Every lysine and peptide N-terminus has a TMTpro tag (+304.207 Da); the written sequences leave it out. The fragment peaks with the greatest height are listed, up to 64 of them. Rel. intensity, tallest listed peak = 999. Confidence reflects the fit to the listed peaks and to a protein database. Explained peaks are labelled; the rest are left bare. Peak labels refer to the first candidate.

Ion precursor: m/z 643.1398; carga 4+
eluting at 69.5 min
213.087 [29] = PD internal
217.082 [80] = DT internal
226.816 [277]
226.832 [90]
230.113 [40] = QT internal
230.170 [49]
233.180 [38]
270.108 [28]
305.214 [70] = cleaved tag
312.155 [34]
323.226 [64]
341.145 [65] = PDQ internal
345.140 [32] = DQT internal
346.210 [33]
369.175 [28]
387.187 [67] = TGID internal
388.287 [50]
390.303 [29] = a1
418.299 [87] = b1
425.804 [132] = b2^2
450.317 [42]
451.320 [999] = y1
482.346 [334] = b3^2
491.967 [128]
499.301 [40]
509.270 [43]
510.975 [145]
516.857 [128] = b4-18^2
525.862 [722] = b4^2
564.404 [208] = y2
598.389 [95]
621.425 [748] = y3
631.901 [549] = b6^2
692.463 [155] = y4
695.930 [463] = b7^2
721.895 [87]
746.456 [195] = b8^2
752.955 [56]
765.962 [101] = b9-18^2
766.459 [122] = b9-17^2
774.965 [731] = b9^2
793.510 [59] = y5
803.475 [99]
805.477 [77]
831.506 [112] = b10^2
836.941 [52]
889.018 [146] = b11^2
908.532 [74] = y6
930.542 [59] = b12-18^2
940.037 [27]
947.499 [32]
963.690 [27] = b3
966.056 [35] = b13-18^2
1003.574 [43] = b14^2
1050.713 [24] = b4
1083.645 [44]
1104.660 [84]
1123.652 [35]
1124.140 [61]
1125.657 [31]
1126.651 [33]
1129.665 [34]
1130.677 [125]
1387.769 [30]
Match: IKISPDQTGIDTAGIK [99%]
Chemical formula: C96[13C]21H200N22[15N]6O34; Error: -0.3 ppm; Cleavages seen: 14 of 15; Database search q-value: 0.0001; Protein: Electron transfer flavoprotein subunit beta (etfB, Q6MRQ2); Protein positions: 17-32; Species: Bdellovibrio bacteriovorus; Observed mass: 2568.530 Da

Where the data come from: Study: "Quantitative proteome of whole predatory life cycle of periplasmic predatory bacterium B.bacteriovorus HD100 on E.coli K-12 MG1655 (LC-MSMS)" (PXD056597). Sample species: Bdellovibrio bacteriovorus HD100. Sample conditions: strain: HD100 and K-12 MG1655; material: cell pellet; genotype: wild type; medium: Ca/HEPES buffer. The proteins had been digested by trypsin. MS/MS acquired on Orbitrap Fusion Lumos.